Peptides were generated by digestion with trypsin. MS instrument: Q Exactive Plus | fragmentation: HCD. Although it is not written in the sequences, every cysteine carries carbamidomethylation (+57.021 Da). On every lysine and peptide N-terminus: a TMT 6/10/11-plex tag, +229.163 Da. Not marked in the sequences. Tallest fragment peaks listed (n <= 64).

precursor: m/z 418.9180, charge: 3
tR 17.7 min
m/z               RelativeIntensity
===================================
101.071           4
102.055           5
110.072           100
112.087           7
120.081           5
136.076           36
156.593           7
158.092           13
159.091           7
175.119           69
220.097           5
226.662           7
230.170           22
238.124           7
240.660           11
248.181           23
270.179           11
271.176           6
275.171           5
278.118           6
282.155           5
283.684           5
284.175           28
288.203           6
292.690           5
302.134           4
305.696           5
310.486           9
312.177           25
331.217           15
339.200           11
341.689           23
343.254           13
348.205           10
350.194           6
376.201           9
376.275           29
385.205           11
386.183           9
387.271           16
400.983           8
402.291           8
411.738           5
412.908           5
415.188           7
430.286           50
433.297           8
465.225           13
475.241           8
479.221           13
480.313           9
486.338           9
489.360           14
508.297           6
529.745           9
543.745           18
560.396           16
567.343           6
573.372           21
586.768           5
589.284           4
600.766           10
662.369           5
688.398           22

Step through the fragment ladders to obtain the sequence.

The precursor is at m/z 418.9180, its charge is 3+, and its neutral mass is 1253.732 Da.

The y series is read from the C-terminus and starts from water plus a proton (19.018):
y1 175.119: +156.101 = R
y2 288.203: +113.084 = L/I
y3 387.271: +99.068 = V
y4 486.338: +99.067 = V
y5 573.372: +87.034 = S
y6 688.398: +115.026 = D
Taking the last y ion from MH+ leaves 566.34 = an open gap

b ladder, read from the N-terminal end, beginning with a proton (1.007):
b1 331.217: +330.210 = T with the terminal +229.16
b2 430.286: +99.069 = V
b3 567.343: +137.057 = H

So the match is TVHDSVVLR, and its mass works out to 1253.729 Da. The steps do not tell L from I, so the letters chosen there are not shown by the ladders.

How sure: very high
What each peak is: {"Imm-H": 110.072, "Imm-R-17": 112.087, "y1-17": 158.092, "y1": 175.119, "cleaved tag": 230.170, "y2-17": 271.176, "b3-18^2": 275.171, "b3^2": 284.175, "y2": 288.203, "int(DSV)": 302.134, "b1": 331.217, "b4^2": 341.689, "b5-18^2": 376.201, "b5^2": 385.205, "y3": 387.271, "a2": 402.291, "precursor-18^3": 412.908, "b2": 430.286, "y4": 486.338, "b3": 567.343, "y5": 573.372, "y6": 688.398}